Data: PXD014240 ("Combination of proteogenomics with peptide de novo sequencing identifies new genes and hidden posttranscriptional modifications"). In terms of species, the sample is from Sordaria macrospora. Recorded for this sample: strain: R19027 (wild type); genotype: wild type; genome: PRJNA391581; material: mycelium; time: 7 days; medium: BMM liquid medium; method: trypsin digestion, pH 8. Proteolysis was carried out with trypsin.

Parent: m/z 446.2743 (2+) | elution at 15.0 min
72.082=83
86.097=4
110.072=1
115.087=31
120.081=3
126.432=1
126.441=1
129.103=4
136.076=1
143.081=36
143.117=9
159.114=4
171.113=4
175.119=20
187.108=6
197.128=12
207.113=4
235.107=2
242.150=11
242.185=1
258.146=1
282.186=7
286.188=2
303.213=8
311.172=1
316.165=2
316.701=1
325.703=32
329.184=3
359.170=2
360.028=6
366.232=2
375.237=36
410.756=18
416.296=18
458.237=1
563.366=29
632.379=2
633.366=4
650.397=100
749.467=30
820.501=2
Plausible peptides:
1. AAVSFIKR - 0.99
PTMs: none
Molecular formula: C41H70N12O10
Calculated mass: 890.5338 Da
Mass error: +0.3 ppm
Share of listed intensity explained: 94%
Bonds covered: 7 of 7
Taxon: Sordaria macrospora
Precursor neutral mass: 890.534 Da
Order not shown by the fragments: none
Assignments: 650.397 y5+ | 72.082 imm(V) | 375.237 y6++ | 143.081 b2+ | 325.703 y5++ | 115.087 a2+ | 749.467 y6+ | 563.366 y4+ | 175.119 y1+ | 410.756 y7++ | 416.296 y3+ | 242.150 b3+ | 143.117 internal-AV-CO | 303.213 y2+ | 282.186 y4++ | 187.108 internal-VS | 159.114 internal-VS-CO | 633.366 y5-NH3+ | 171.113 internal-AV | 86.097 imm(L/I) | 207.113 internal-SF-CO | 120.081 imm(F) | 329.184 b4+ | 235.107 internal-SF | 286.188 y2-NH3+ | 820.501 y7+ | 366.232 y6-H2O++ | 242.185 internal-IK | 311.172 b4-H2O+ | 258.146 internal-AVS | 316.701 y5-H2O++ | 458.237 b5-H2O+